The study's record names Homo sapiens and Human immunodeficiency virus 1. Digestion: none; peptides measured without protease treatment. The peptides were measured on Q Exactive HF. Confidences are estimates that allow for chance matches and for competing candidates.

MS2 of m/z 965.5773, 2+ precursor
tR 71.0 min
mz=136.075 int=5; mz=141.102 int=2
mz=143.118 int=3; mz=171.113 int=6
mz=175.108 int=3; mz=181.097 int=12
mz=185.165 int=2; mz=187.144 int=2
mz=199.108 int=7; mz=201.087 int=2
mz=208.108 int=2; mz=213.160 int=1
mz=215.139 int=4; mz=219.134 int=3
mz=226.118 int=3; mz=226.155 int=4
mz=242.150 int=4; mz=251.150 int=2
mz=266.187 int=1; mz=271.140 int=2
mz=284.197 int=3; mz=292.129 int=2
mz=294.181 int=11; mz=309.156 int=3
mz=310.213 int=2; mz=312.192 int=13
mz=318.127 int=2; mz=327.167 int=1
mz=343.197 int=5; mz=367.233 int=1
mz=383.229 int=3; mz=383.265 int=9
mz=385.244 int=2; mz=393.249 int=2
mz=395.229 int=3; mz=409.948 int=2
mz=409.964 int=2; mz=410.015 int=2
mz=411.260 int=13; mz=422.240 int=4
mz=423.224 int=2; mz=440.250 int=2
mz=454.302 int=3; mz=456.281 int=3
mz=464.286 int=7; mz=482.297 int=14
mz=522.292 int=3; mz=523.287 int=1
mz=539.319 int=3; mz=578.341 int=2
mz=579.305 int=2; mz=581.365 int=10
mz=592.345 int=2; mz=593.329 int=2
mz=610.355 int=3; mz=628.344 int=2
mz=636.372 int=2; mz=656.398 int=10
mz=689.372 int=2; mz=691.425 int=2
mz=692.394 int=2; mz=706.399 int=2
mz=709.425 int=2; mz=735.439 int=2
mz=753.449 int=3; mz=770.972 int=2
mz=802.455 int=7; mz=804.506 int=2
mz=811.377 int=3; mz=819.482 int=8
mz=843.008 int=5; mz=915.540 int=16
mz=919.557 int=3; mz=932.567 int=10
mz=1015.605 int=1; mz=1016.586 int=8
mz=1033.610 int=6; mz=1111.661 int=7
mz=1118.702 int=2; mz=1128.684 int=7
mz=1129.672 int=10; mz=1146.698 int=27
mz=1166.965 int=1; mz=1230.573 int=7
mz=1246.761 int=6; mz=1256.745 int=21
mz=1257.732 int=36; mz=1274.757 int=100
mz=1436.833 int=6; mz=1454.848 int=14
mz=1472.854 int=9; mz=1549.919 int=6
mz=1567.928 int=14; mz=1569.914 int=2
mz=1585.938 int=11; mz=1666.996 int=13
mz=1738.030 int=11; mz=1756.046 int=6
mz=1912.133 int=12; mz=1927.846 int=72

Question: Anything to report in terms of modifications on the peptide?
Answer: No, none.

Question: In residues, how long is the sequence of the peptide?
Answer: Peptide length = 18 residues.

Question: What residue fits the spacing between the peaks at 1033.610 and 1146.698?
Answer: Observed difference: 113.088. Matching residue: leucine or isoleucine (L/I). Residue mass: 113.084.

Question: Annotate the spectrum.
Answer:
mz,ion
143.118,internal VA-CO
171.113,internal VA
175.108,y2
181.097,internal PT-H2O
185.165,internal VI-CO
187.144,internal LT-CO
199.108,internal PT
208.108,b2-H2O
213.160,internal VI
215.139,internal LT
226.118,b2
242.150,internal LQ
284.197,internal LVA
294.181,internal PTL-H2O
309.156,internal QPT-H2O
312.192,internal PTL
327.167,internal QPT
343.197,internal TLQ
383.265,internal LVAV
385.244,internal TLVA
411.260,internal PTLV
440.250,internal TLQP
454.302,internal QVIL
456.281,internal LTLQ
482.297,internal PTLVA
578.341,internal PPRQV
581.365,internal PTLVAV
656.398,y7
689.372,b6-NH3
691.425,internal PPRQVI
706.399,b6
802.455,b7-NH3
819.482,b7
843.008,b15++
915.540,b8-NH3
932.567,b8
1015.605,b9-H2O
1016.586,b9-NH3
1033.610,b9
1111.661,y11
1118.702,a10
1128.684,b10-H2O
1129.672,b10-NH3
1146.698,b10
1246.761,a11
1256.745,b11-H2O
1257.732,b11-NH3
1274.757,b11
1454.848,b13-H2O
1472.854,b13
1567.928,b14-H2O
1585.938,b14
1666.996,b15-H2O
1738.030,b16-H2O
1756.046,b16

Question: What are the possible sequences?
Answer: QPPRQVILTLQPTLVAVG
Confidence: very strong, 99%

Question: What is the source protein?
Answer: Intercellular adhesion molecule 2 (ICAM2, P13598, Homo sapiens), residues 110 to 127.

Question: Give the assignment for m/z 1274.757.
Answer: m/z 1274.757 corresponds to b11, i.e. the first 11 residues (QPPRQVILTLQ), charge 1+.

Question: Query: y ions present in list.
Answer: y2, y7 and y11.

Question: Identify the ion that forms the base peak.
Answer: The signal at m/z 1274.757 is annotated b11: the first 11 residues (QPPRQVILTLQ), charge 1+.